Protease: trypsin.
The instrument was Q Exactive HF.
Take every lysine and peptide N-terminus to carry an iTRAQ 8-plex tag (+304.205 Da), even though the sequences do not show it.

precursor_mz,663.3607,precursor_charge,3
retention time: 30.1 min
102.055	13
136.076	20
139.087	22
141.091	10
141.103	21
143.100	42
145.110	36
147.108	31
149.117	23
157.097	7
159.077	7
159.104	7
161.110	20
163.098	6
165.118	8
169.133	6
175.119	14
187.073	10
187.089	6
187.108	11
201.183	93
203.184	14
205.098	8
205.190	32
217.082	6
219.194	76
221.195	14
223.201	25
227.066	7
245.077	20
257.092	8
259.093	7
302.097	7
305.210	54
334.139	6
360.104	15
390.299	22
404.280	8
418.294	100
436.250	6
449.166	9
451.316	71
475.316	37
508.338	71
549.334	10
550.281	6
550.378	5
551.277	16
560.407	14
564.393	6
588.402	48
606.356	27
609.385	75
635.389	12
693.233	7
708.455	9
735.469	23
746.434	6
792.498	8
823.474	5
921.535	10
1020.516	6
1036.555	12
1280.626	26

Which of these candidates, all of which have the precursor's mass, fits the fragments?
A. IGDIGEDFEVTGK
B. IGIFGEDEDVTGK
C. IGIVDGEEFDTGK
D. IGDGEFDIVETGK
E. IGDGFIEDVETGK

Best fit: B
The b and y ions that match come to 7 for A, 13 for B, 7 for C, 5 for D and 6 for E.

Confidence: 0.99
Peaks accounted for: immonium E 102.055, GED internal 302.097, cleaved tag 305.210, FGE internal 334.139, DED internal 360.104, a1 390.299, b1 418.294, FGED internal 449.166, y1 451.316, b2 475.316, y2 508.338, a3 560.407, b3 588.402, y3 609.385, y4 708.455, b4 735.469, b5 792.498, y5 823.474, b6 921.535, b7 1036.555, b9 1280.626